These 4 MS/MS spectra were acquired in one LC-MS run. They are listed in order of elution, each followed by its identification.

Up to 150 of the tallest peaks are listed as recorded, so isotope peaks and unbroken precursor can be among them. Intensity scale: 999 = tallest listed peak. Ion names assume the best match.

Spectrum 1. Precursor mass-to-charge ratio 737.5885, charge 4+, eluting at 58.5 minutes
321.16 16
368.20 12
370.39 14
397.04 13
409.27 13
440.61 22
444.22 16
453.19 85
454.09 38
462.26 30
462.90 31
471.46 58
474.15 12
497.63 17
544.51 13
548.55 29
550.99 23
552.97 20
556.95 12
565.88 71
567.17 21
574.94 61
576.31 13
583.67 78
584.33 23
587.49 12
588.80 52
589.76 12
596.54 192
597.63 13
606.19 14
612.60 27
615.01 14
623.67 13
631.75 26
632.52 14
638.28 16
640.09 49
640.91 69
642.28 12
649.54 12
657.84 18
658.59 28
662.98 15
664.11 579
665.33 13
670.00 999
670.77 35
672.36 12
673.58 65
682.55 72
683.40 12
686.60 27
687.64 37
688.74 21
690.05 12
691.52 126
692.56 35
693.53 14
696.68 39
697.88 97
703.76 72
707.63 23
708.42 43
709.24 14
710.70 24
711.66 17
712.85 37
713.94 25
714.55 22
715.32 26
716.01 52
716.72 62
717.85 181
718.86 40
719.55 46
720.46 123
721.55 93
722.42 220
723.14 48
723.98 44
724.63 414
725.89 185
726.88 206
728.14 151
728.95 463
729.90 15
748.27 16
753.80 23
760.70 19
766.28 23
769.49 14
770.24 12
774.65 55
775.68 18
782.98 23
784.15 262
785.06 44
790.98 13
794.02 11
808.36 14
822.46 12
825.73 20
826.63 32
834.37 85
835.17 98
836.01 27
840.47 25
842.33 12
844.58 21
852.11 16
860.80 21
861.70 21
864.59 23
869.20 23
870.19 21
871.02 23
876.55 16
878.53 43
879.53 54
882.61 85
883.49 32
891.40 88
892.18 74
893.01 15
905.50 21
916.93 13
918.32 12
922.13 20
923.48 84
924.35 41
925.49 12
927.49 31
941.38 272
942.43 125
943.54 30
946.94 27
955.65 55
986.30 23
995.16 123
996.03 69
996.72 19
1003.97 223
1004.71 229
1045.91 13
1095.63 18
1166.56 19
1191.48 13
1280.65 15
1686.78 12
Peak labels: 670.00 (y20+++), 941.38 (b9+), 784.15 (y15++), 1003.97 (y20++), 722.42 (b7-NH3+), 596.54 (y11++), 725.89 (b15-H2O++), 691.52 (b14++), 942.43 (b9+ isotope), 995.16 (y20-H2O++), 891.40 (y17++), 882.61 (y17-H2O++), 834.37 (y16++), 923.48 (b9-H2O+), 955.65 (y19++), 840.47 (b8+), 567.17 (b5+)
Sequence: SPNMHTATTPGANTSSNSPPLHMSSDSSK[Label:13C(6)] - confident, 99%

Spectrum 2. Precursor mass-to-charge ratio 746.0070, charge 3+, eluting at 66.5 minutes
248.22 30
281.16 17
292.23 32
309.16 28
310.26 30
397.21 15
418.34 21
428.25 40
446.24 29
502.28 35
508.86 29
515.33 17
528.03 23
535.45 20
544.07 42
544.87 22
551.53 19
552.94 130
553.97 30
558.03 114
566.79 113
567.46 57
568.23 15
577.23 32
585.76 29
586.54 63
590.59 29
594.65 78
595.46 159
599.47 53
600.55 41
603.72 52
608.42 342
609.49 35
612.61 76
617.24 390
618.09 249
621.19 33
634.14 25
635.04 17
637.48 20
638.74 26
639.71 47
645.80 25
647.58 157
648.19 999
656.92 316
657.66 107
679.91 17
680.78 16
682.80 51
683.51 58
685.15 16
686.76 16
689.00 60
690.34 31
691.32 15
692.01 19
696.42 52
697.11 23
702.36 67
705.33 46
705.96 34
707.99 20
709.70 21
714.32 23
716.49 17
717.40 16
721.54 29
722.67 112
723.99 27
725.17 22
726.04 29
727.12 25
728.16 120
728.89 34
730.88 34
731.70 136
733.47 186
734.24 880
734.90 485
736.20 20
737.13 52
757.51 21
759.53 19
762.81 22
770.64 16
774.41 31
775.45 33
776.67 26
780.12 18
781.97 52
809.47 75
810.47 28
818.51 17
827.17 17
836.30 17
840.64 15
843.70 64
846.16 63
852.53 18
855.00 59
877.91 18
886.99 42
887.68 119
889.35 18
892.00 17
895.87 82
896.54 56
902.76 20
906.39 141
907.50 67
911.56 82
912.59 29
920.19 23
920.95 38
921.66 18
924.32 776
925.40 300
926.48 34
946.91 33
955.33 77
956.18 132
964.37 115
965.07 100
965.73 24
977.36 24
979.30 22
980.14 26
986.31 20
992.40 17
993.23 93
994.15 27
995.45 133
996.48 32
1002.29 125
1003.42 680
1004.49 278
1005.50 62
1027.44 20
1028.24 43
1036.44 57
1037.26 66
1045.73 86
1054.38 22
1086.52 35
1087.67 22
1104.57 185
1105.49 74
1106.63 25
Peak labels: 924.32 (b9+), 1003.42 (y8+), 617.24 (b12++), 608.42 (b12-H2O++), 656.92 (y11++), 925.40 (b9+ isotope), 1004.49 (y8+ isotope), 1104.57 (y9+), 906.39 (y7+), 731.70 (b14++), 995.45 (b10+), 552.94 (y9++), 964.37 (y16++), 566.79 (b11++), 895.87 (y15++), 1105.49 (y9+ isotope), 907.50 (y7+ isotope), 1086.52 (y9-H2O+), 775.45 (y6+), 996.48 (b10+ isotope), 446.24 (b5+), 309.16 (b4+), 1087.67 (y9-H2O+ isotope)
Sequence: GGGHHSFEDAHTPMLQMYSK[Label:13C(6)] - fairly confident, 90%

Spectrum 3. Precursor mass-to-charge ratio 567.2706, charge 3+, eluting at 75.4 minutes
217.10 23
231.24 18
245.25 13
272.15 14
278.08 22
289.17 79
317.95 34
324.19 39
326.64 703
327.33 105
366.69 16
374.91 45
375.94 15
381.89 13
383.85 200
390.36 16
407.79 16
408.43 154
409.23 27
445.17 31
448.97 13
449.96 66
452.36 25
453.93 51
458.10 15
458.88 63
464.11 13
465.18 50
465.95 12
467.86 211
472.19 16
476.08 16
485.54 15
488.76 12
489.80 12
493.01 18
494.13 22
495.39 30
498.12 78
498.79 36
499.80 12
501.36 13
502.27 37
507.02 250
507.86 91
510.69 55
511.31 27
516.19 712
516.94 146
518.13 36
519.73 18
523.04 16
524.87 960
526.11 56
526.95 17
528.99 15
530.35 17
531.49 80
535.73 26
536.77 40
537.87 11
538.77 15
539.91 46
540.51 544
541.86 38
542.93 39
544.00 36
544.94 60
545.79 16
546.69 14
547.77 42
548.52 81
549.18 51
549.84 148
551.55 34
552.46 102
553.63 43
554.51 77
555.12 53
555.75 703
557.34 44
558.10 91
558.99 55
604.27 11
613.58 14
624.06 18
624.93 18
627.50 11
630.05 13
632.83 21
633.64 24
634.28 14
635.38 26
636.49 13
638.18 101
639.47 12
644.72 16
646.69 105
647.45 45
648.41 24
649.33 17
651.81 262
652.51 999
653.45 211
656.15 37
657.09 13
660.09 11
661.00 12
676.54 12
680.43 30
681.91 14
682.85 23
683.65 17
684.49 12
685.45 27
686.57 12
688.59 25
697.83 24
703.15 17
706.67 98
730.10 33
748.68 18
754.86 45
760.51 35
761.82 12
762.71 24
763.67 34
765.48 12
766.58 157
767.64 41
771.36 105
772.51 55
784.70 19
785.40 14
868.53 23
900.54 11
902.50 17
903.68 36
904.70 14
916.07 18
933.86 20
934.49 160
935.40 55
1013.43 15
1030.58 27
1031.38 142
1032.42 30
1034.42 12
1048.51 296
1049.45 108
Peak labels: 652.51 (y5+), 524.87 (b9++), 326.64 (y5++), 1048.51 (b9+), 467.86 (b8++), 653.45 (y5+ isotope), 383.85 (y6++), 934.49 (b8+), 766.58 (y6+), 408.43 (y3+), 1049.45 (b9+ isotope), 771.36 (b7+), 646.69 (b11++), 772.51 (b7+ isotope), 935.40 (b8+ isotope), 767.64 (y6+ isotope), 324.19 (b2+), 760.51 (b13++)
Sequence: WHSASSDYNPFLNR[Label:13C(6)] - confident, 99%

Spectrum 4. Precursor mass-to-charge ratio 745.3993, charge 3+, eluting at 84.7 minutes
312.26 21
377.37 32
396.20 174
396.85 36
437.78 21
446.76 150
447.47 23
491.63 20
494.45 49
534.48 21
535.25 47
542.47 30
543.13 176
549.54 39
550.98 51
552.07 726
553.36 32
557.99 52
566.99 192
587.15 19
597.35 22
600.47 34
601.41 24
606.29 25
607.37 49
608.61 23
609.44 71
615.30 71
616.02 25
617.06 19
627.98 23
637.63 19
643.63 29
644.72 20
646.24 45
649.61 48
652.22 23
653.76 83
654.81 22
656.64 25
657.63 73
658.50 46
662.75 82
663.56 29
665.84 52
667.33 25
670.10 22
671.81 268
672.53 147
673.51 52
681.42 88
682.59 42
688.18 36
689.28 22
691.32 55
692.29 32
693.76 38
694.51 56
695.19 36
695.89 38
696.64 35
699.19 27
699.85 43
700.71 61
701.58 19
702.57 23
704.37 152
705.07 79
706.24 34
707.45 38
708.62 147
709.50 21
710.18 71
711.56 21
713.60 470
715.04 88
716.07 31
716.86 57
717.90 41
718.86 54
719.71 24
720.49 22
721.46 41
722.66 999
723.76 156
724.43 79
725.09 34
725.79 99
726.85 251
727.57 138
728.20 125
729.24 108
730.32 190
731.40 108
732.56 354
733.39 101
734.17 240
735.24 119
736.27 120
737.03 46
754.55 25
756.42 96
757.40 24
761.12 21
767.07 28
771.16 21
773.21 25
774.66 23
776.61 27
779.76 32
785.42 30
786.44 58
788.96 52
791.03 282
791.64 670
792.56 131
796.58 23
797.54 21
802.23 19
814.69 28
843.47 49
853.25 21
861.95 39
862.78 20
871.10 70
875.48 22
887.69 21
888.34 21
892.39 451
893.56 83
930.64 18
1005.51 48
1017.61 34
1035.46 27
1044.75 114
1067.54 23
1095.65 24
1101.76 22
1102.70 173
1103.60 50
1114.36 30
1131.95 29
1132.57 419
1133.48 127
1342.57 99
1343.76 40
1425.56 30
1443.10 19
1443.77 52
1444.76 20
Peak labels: 722.66 (b14++), 552.07 (y10++), 791.64 (y7+), 713.60 (b14-H2O++), 892.39 (y8+), 1132.57 (b11+), 671.81 (b13++), 566.99 (b11++), 396.20 (y7++), 1102.70 (y10+), 446.76 (y8++), 792.56 (y7+ isotope), 1133.48 (b11+ isotope), 1342.57 (b13+), 756.42 (b7+), 893.56 (y8+ isotope), 694.51 (y6+), 1443.77 (b14+), 1103.60 (y10+ isotope), 607.37 (y5+), 843.47 (b8+), 1343.76 (b13+ isotope), 757.40 (b7+ isotope), 1444.76 (b14+ isotope), 930.64 (b9+)
Sequence: VTSHAFISSSDPITPSINNLK[Label:13C(6)] - confident, 99%

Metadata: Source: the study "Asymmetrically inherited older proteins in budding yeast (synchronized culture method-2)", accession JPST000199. Sampled organism(s): Saccharomyces cerevisiae. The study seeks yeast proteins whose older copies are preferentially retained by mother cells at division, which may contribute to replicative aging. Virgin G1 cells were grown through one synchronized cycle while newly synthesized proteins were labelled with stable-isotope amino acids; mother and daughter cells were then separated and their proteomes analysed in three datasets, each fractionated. Peptides were generated by digestion with trypsin. Measurements were performed with LTQ Orbitrap as the instrument. The fragment scans are low resolution (about ±0.5 m/z).